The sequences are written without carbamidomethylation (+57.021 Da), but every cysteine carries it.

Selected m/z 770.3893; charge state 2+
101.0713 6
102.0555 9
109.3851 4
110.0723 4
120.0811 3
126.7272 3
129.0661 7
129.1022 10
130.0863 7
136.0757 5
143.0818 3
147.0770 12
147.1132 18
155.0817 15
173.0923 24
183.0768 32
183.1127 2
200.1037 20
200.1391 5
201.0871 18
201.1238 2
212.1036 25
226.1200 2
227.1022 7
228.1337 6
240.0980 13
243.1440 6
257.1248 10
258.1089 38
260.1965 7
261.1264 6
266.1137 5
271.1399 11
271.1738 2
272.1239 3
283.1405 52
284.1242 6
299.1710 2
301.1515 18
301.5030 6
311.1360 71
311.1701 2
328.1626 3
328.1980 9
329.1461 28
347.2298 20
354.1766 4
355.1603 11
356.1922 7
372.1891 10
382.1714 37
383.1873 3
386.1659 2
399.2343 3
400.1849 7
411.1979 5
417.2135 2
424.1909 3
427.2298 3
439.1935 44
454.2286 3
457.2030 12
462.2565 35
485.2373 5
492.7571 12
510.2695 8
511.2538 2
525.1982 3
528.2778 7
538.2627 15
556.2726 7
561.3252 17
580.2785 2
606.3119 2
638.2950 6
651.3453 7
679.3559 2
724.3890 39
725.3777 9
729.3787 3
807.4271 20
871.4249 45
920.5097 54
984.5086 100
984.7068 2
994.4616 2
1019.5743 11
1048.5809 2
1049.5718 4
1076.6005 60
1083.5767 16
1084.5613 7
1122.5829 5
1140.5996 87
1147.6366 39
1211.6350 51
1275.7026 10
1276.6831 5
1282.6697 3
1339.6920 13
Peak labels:
y1 147.11
y2 260.20
y3 347.23
y4 462.26
y5 561.33
y6 724.39
y7 871.42
y8 984.51
y8++ 492.76
y9 1083.58
y10 1140.60
y11 1211.64
y12 1282.67
y13 1339.69
b2 201.09
b3 258.11
b4 329.15
b5 400.18
b6 457.20
b7 556.27
y1-H2O 129.10
y1-NH3 130.09
y7-CH4SO 807.43
y8-CH4SO 920.51
y9-CH4SO 1019.57
y10-CH4SO 1076.60
y10-H2O 1122.58
y11-CH4SO 1147.64
y13-CH4SO 1275.70
b2-H2O 183.08
b3-H2O 240.10
b4-H2O 311.14
b5-H2O 382.17
b6-H2O 439.19
b7-H2O 538.26
b8-H2O 651.35
a1 102.06
a2 173.09
a4 301.15
a5 372.19
a7 528.28
internal AG-CO 101.07
internal AG 129.07
internal AA 143.08
internal SL-H2O 183.11
internal AGA 200.10
internal SL 201.12
internal AGV 228.13
internal GAAG 257.12
internal LM(+15.99) 261.13
internal AGAA 271.14
internal AAGV 299.17
internal LM(+15.99)Y 424.19
internal M(+15.99)YVD 525.20
imm(Y) 136.08
Shortlist: {"EAGAAGVLM(+15.99)YVDSLK": "99%"}
PTMs: oxidation on M9 | Mass error: -0.6 ppm | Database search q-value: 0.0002 | From protein: Transferrin receptor protein 1 (TFRC, A0A8V0YJE5) | Order not shown by the fragments: E1-A2

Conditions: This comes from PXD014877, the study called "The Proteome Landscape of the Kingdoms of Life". Recorded for this sample: organism: Gallus gallus; fraction: high-pH fraction 7. Digestion of the proteins employed trypsin. The instrument in this experiment was Q Exactive; ions were fragmented by HCD.